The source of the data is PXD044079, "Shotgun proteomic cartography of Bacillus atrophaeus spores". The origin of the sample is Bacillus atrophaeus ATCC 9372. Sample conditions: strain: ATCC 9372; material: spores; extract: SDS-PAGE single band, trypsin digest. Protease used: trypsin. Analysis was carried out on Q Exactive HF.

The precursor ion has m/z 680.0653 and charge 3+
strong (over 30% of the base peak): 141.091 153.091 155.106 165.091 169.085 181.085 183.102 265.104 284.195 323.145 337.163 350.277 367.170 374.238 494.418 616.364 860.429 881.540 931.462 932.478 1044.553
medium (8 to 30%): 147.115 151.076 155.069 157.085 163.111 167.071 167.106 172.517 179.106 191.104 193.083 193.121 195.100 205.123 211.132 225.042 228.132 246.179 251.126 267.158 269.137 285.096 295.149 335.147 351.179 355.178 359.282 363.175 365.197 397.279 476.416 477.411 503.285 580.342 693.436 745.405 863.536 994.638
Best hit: IGLILGSGLGILADEIEGAVK
Reliability: 0.99
Other possibilities: nothing close
Elemental formula: C92H160N22O29
Monoisotopic mass: 2037.1722 Da
Matched intensity: 27%
Cleavages seen: 12 of 20
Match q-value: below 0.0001
Protein: Purine nucleoside phosphorylase (BATR1942_10025, A0ABN3ZAJ5)
Position in protein: 22-42
Fragment annotation:
147.115: y1
228.132: internal GLG
246.179: y2
284.195: b3
374.238: y4
397.279: b4
503.285: y5
616.364: y6
745.405: y7
860.429: y8
863.536: b10-H2O
881.540: b10
931.462: y9
1044.553: y10